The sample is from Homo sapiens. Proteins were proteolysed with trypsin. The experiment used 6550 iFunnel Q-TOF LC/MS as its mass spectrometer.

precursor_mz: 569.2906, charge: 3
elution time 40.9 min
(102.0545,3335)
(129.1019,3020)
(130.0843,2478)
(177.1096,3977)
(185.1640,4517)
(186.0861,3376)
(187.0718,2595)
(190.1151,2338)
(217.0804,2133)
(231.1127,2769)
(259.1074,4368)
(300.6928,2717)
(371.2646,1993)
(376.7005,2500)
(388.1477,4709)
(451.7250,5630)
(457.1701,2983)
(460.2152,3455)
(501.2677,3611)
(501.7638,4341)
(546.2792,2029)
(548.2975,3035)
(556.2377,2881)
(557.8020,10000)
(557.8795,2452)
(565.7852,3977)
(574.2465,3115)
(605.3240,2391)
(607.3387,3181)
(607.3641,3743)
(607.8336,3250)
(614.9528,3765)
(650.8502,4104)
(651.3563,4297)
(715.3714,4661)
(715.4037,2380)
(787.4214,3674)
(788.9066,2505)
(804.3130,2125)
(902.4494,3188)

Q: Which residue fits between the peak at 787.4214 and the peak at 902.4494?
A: It works out to 115.0280, which fits aspartate (D) (residue mass 115.0269).

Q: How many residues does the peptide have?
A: Number of residues: 15.

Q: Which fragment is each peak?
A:
ion	m/z
a1	102.0545
int DA	187.0718
int ES	217.0804
b2-H2O	259.1074
b3-H2O	388.1477
y8++	451.7250
y9++	501.2677
y10++	557.8020
b5-H2O	574.2465
y11++	607.3387
y12++	650.8502
y12++ iso1	651.3563
y13++	715.3714
y7	787.4214
y14++	788.9066
y8	902.4494

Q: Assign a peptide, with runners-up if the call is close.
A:
1. EFESVLVDAFSHVAR [firm, 99%]

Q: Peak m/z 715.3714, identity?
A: Identity of m/z 715.3714: y13++ - the last 13 residues (ESVLVDAFSHVAR), charge 2+.